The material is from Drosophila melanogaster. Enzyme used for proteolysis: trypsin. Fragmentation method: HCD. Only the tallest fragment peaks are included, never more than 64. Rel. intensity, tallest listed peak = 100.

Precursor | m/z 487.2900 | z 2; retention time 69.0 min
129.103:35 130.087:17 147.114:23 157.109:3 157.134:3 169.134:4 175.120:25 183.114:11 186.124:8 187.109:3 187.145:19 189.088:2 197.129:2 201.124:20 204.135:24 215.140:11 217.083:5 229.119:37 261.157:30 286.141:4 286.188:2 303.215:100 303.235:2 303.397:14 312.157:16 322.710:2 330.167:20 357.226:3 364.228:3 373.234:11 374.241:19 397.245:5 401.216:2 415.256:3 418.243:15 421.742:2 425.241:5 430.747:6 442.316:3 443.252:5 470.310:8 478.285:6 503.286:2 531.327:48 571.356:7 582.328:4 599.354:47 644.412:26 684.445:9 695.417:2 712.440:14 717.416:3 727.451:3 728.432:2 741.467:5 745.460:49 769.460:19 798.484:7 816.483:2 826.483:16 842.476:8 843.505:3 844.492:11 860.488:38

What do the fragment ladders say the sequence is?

The precursor is at m/z 487.2900, its charge is 2+, and its neutral mass is 972.565 Da.

The y series is read from the C-terminus and starts from water plus a proton (19.018):
y1 175.120: +156.102 = R
y2 303.215: +128.095 = K
y3 418.243: +115.028 = D
y4 531.327: +113.084 = L/I
y5 644.412: +113.085 = L/I
y6 745.460: +101.048 = T
y7 860.488: +115.028 = D
From the final y ion to the full peptide (MH+): 113.08 = L/I

b series from the N-terminal end, starting value H+ (1.007):
b2 229.119: +228.112 = a gap that fits D + L/I, or E + V, or M + P (order open)
b3 330.167: +101.048 = T
b4 443.252: +113.085 = L/I

Spectrum assigned to LDTLLDKR (calc. 972.560 Da). Caveat: nothing in these steps tells L from I.

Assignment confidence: confident, 99%
Assignments: 303.22 y2, 745.46 y6, 531.33 y4, 860.49 y7, 229.12 b2, 644.41 y5, 175.12 y1, 330.17 b3, 201.12 a2, 187.15 internal TL-CO, 312.16 b3-H2O, 418.24 y3, 373.23 y6(2+), 215.14 internal TL, 842.48 y7-H2O, 430.75 y7(2+), 478.29 precursor-H2O(2+), 443.25 b4, 425.24 b4-H2O, 217.08 internal DT, 157.11 y1-H2O, 364.23 y6-H2O(2+), 415.26 a4, 727.45 y6-H2O, 322.71 y5(2+), 286.19 y2-NH3, 197.13 internal TL-H2O, 421.74 y7-H2O(2+), 189.09 internal DT-CO, 728.43 y6-NH3, 401.22 y3-NH3